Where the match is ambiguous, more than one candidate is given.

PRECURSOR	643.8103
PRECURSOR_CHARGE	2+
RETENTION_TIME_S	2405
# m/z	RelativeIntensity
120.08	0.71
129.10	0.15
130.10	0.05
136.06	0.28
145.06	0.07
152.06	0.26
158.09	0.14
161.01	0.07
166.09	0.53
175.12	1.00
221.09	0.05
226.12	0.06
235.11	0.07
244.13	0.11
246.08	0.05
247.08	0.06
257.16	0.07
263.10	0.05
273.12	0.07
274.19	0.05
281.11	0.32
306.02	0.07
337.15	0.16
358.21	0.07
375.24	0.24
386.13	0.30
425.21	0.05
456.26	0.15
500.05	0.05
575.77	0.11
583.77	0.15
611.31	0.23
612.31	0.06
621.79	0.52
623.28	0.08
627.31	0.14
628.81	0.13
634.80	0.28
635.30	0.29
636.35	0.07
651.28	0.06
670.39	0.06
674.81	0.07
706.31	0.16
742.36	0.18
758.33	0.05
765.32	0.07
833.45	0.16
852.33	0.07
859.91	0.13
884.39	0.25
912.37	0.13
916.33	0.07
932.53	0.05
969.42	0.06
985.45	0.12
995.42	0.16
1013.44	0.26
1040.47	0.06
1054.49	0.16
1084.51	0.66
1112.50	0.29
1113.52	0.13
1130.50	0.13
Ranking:
1. SGAGLNENFTVR with a sodium ion in place of a proton (+21.982 Da); the site is not settled [0.90]
Protein match: Large ribosomal subunit protein bL19 (rplS, Q57AY9)
Observed mass: 1285.606 Da
Peak labels: imm(F) (120.08) | b2 (145.06) | y1-NH3 (158.09) | y1 (175.12) | y2-NH3 (257.16) | b4 (273.12) | y2 (274.19) | y3-NH3 (358.21) | y3 (375.24) | a7 (623.28) | precursor-H2O++ (634.80) | precursor-NH3++ (635.30) | y5 (636.35) | b7 (651.28) | b8 (765.32) | y7-NH3 (884.39) | b9 (912.37) | b10-H2O (995.42) | b10 (1013.44) | y9-NH3 (1054.49) | a11 (1084.51) | b11 (1112.50)

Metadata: Organism: Brucella abortus. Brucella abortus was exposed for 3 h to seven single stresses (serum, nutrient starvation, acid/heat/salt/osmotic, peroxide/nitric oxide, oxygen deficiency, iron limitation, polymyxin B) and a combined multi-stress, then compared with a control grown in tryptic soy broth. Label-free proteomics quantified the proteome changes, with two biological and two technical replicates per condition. Digestion enzyme: trypsin. The mass spectrometer used for acquisition was Q Exactive.